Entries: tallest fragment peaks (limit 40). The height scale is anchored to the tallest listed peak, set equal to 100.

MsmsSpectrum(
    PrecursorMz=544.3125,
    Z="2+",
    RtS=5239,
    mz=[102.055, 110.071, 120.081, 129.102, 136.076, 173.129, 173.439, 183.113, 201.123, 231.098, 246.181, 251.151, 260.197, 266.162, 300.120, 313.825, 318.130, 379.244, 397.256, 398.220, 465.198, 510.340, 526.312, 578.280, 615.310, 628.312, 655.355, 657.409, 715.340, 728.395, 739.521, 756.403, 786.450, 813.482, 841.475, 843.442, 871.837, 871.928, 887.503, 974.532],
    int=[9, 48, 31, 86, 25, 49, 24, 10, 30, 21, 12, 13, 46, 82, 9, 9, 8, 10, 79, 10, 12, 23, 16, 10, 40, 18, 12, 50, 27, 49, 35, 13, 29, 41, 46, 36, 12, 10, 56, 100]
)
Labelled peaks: 260.197: y2, 397.256: y3, 510.340: y4, 657.409: y5, 786.450: y6, 887.503: y7, 974.532: y8, 201.123: b2, 578.280: b5, 379.244: y3-H2O, 183.113: b2-H2O, 173.129: a2, 231.098: int. TE, 251.151: int. IH, 266.162: int. HK, 300.120: int. STE-H2O, 318.130: int. STE, 398.220: int. FIH, 465.198: int. STEF, 526.312: int. FIHK, 102.055: Imm-E, 110.071: Imm-H, 120.081: Imm-F
Matches: {"ISTEFIHKL": "99%"}
Modifications: none; Molecular formula: C51H82N12O14; Bond coverage: 7 of 8; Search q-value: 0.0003; Source protein: Mitoguardin 1 (MIGA1, Q8NAN2); Measured neutral mass: 1086.610 Da

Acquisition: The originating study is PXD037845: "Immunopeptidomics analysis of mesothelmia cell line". This sample is of Homo sapiens origin. Enzyme: none (no digestion step). Source instrument: Orbitrap Fusion.